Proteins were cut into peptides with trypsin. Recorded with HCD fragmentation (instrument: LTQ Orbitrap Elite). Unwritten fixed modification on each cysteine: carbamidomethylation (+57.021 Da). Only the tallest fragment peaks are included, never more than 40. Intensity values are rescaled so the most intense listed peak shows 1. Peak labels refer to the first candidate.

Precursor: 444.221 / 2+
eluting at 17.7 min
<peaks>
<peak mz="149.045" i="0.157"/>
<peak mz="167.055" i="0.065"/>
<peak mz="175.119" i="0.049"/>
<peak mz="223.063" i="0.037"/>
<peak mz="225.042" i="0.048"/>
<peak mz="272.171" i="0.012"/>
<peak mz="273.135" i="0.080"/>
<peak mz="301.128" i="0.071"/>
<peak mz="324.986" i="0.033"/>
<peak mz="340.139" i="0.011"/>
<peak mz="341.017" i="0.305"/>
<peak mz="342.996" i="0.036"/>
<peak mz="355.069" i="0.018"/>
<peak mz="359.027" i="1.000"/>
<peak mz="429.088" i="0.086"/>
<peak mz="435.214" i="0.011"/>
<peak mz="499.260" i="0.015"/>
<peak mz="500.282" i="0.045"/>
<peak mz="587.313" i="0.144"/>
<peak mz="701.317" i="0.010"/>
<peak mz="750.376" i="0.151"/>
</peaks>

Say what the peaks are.
175.119 is y(1) +R | 500.282 is y(4) +PID | 587.313 is y(5) +S | 750.376 is y(6) +Y | 301.128 is b(2) +HY | 273.135 is a(2) | 435.214 is precursor-H2O^2

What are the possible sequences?
HYSPIDR
Est. probability: 99%